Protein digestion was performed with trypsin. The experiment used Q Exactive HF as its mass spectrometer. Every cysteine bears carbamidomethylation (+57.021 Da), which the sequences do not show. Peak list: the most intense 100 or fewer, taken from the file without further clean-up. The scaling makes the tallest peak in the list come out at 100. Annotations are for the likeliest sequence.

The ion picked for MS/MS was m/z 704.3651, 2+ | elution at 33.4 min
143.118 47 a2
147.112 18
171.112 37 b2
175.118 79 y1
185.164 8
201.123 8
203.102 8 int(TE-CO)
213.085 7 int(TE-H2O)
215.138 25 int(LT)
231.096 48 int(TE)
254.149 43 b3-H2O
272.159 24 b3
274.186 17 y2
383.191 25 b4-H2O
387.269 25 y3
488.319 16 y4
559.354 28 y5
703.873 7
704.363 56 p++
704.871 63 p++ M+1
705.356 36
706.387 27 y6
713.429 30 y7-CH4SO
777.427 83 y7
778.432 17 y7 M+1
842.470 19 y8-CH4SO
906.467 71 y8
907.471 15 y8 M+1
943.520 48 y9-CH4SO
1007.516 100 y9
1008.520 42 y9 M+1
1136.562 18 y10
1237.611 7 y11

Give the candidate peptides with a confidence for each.
  GLTETEAM(ox)ATIVR [almost certain, 99%]

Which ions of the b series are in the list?
b2 and b3.

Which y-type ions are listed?
y1, y2, y3, y4, y5, y6, y7, y8, y9, y10 and y11.